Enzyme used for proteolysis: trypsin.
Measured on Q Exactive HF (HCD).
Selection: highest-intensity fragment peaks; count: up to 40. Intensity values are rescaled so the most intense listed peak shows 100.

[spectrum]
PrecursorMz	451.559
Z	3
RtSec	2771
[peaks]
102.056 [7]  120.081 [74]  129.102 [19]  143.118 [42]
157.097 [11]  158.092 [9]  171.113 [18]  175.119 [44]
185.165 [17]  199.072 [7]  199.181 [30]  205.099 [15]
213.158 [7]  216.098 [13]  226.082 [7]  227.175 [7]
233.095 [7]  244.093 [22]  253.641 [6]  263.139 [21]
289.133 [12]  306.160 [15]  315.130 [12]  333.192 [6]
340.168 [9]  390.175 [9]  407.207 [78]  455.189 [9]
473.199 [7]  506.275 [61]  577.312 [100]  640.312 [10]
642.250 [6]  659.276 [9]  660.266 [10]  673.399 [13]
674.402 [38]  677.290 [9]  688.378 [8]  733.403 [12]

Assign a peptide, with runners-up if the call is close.
1) NEATGFGVAVTMR - 0.99

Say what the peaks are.
immonium E = 102.056, immonium F = 120.081, internal GV-CO = 129.102, internal VA-CO = 143.118, internal GV = 157.097, y1-NH3 = 158.092, internal VA = 171.113, y1 = 175.119, internal GF = 205.099, a2 = 216.098, b2-H2O = 226.082, internal TM = 233.095, b2 = 244.093, y4(2+) = 253.641, y2-NH3 = 289.133, y2 = 306.160, b3 = 315.130, y3 = 407.207, b5-H2O = 455.189, b5 = 473.199, y4 = 506.275, y5 = 577.312, b7-H2O = 659.276, b7-NH3 = 660.266, b7 = 677.290, y7 = 733.403

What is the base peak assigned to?
It is y5 at m/z 577.312: the last 5 residues (AVTMR), charge 1+.

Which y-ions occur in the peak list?
y1, y2, y3, y4, y5 and y7.

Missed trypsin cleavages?
No site was missed.

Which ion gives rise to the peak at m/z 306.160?
Peak at m/z 306.160, assigned y2: the last 2 residues (MR), charge 1+.